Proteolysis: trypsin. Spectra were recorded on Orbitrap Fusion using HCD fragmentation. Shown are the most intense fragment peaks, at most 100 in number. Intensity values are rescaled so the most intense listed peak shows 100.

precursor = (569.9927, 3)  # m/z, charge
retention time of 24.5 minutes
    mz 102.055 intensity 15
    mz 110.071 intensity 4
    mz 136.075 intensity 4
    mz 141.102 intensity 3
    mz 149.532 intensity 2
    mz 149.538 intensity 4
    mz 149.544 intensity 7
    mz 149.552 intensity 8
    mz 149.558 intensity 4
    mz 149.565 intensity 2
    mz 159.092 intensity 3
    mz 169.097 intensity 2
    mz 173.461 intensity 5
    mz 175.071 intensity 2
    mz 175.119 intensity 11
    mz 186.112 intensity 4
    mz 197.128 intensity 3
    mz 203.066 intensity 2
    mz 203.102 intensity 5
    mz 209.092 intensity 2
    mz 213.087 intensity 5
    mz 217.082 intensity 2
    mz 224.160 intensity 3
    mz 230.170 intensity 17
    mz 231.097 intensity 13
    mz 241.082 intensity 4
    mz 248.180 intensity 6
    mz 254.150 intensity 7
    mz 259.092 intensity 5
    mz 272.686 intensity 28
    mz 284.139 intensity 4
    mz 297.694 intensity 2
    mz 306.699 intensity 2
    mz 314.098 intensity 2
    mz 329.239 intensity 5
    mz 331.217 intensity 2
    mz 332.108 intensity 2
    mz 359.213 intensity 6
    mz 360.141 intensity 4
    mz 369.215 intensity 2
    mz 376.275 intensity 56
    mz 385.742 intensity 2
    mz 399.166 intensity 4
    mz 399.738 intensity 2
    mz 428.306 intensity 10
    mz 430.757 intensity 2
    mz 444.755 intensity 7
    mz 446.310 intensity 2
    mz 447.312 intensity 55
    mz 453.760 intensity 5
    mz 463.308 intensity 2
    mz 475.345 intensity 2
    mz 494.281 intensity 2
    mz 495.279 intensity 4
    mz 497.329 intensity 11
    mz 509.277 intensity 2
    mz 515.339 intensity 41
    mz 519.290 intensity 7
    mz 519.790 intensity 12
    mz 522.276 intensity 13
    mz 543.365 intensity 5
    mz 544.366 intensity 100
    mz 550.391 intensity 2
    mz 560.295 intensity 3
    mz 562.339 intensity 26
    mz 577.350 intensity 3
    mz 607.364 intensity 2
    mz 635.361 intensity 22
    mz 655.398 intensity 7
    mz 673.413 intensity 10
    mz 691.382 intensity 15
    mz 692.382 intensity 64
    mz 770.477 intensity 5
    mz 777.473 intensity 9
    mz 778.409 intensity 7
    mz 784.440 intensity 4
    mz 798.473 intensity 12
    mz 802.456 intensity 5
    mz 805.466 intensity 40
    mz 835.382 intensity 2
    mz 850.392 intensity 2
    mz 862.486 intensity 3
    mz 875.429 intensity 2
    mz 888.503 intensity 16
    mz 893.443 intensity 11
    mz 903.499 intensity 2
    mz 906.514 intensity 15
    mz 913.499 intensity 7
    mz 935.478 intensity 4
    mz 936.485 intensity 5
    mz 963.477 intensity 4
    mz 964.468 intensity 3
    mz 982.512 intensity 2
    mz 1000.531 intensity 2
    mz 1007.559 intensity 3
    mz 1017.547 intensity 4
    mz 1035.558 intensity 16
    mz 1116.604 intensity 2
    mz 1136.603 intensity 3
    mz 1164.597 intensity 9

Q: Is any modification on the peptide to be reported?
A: Yes, the peptide bears a TMT 6/10/11-plex tag on the N-terminus and a TMT 6/10/11-plex tag on K11.

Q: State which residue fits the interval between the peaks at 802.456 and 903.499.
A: A residue mass of 101.048, that of threonine (T), matches the observed gap of 101.043.

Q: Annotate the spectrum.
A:
102.06 immonium E
136.08 immonium Y
141.10 int PA-CO
169.10 int PA
203.10 int TE-CO
213.09 int TE-H2O
224.16 y2++
230.17 cleaved tag
231.10 int TE
241.08 int EE-H2O
259.09 int EE
272.69 y3++
331.22 a1
359.21 b1
360.14 int TEE
376.28 y1
447.31 y2
494.28 a2
522.28 b2
544.37 y3
607.36 a3
635.36 b3
655.40 y4-H2O
673.41 y4
692.38 b4
777.47 a5
784.44 y5-H2O
802.46 y5
805.47 b5
888.50 b6-H2O
903.50 y6
906.51 b6
1007.56 a7
1017.55 b7-H2O
1035.56 b7
1136.60 a8
1164.60 b8

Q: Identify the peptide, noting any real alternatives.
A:
#1 (tmt)-EYLGLTEEPAK(tmt) (high)

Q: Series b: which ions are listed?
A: b1, b2, b3, b4, b5, b6, b7 and b8.

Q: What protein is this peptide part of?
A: Leucine-rich repeat and guanylate kinase domain-containing protein (LRGUK, Q96M69), residues 598 to 608.

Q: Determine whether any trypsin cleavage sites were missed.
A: No missed cleavages.